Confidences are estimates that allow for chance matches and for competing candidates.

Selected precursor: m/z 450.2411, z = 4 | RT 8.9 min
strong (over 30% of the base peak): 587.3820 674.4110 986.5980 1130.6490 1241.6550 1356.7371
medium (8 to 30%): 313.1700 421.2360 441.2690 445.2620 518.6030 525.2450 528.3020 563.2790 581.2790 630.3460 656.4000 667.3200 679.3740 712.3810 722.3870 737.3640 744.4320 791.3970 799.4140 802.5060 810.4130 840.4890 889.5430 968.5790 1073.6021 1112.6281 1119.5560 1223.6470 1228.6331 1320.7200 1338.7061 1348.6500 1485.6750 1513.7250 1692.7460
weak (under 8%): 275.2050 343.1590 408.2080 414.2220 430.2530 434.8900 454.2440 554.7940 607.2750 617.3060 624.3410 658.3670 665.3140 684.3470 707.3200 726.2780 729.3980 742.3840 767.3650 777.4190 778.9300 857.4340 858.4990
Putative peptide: SGPLSPEGSPSKSPSKKK - 0.99
Formula: C77H132N22O27; Calculated monoisotopic mass: 1796.9632 Da; Precursor mass error: -15.5 ppm; Matched intensity: 51%; Cleavages seen: 11 of 17; From protein: Beta-adducin (Add2, Q05764); Residues: 688-705; Measured neutral mass: 1796.935 Da
Assignments: 275.2050 y(2); 587.3820 y(5); 674.4110 y(6); 802.5060 y(7); 889.5430 y(8); 986.5980 y(9); 1130.6490 y(11); 630.3460 y(12)^2+; 1356.7371 y(13); 722.3870 y(14)^2+; 778.9300 y(15)^2+; 656.4000 y(6)-H2O; 968.5790 y(9)-H2O; 528.3020 y(10)-H2O^2+; 1112.6281 y(11)-H2O; 707.3200 b(8)-H2O; 581.2790 int PLSPEG

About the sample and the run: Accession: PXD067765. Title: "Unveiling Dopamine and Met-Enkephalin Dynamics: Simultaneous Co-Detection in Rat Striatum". This one is from Rattus norvegicus. Fast-scan cyclic voltammetry at carbon microelectrodes was used to co-detect dopamine and met-enkephalin release in rat striatal slices under electrical stimulation of varying parameters. Peptides released from slices were captured on C18 microbeads and analysed by mass spectrometry to validate the enkephalin signals. Sample details: material: striatal slice releasate; extract: C18 microbead capture. No enzymatic digestion preceded the measurement of these peptides. The instrument in this experiment was timsTOF Pro 2.